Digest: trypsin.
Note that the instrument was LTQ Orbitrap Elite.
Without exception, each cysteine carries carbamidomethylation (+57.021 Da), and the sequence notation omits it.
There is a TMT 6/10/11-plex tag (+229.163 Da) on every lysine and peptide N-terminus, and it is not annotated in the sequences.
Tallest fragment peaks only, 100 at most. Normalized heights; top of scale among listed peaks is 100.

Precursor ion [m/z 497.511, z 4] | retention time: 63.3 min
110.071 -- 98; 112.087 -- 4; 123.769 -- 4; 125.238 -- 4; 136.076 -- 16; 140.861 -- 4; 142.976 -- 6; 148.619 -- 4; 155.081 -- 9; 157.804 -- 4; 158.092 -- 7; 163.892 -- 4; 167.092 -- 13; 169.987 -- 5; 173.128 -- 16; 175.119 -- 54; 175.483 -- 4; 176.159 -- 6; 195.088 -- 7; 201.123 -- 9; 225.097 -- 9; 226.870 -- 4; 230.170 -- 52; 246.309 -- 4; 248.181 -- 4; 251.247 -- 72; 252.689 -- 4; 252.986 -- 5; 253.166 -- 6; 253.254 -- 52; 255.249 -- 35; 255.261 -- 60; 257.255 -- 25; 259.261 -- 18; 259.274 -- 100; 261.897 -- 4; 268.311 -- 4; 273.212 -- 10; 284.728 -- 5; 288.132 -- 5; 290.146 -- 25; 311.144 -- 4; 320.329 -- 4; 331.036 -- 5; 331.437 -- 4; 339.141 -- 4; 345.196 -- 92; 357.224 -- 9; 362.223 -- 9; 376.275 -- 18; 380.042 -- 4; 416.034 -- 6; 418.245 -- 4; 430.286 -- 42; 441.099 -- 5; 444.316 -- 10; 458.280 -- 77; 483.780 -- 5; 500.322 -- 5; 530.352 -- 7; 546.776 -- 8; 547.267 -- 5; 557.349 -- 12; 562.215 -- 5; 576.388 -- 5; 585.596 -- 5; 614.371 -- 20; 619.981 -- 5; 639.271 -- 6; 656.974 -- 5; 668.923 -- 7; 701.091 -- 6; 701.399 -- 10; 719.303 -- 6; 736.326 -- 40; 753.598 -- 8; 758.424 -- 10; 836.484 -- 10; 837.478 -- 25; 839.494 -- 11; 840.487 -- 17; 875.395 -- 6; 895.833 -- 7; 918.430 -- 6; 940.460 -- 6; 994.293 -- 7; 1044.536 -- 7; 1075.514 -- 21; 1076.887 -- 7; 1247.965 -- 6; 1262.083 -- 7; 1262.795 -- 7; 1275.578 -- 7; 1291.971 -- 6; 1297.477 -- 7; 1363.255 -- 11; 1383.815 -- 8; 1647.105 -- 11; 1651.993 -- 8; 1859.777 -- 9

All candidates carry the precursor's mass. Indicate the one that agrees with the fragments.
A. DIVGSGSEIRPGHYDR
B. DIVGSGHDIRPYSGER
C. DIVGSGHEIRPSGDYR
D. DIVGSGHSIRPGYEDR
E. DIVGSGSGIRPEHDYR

D fits best.

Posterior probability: 0.99
Peak labels: 110.071: immonium H | 112.087: immonium R-NH3 | 136.076: immonium Y | 158.092: y1-NH3 | 175.119: y1 | 230.170: tag ion | 290.146: y2 | 339.141: int GSGH | 345.196: b1 | 357.224: int SIR | 430.286: a2 | 458.280: b2 | 546.776: y9^2+ | 557.349: b3 | 562.215: int PGYED | 614.371: b4 | 639.271: y5 | 701.399: b5 | 719.303: y6-NH3 | 736.326: y6 | 758.424: b6 | 875.395: y7-NH3 | 1075.514: y9-NH3